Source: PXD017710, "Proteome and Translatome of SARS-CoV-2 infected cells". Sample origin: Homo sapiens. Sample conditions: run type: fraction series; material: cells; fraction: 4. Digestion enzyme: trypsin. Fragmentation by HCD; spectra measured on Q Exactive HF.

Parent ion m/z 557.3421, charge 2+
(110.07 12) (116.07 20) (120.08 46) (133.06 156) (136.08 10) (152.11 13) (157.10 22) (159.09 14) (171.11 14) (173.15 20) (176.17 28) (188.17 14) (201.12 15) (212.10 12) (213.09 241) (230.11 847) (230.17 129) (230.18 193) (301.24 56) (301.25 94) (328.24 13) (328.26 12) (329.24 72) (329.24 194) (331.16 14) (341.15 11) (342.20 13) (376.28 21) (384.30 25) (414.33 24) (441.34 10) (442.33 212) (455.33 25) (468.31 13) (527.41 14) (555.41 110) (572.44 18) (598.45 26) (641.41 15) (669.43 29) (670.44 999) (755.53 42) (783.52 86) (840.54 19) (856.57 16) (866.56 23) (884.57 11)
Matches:
* [+229.1629]-VILDLTPN [0.99]
PTMs: a TMT 6/10/11-plex tag on the N-terminus | Formula: C48[13C]4H89N10[15N]O15 | Precursor mass error: +4.7 ppm | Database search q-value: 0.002 | Measured neutral mass: 1112.670 Da | Specificity: one end was not made by the enzyme | Stretches of unproven order: none
What each peak is: 133.06 -> y1 | 212.10 -> y2-H2O | 213.09 -> y2-NH3 | 230.11 -> y2 | 230.17 -> whole tag | 301.24 -> a1 | 329.24 -> b1 | 331.16 -> y3 | 342.20 -> int. ILD | 414.33 -> a2 | 442.33 -> b2 | 527.41 -> a3 | 555.41 -> b3 | 670.44 -> b4 | 755.53 -> a5 | 783.52 -> b5 | 856.57 -> a6 | 866.56 -> b6-H2O | 884.57 -> b6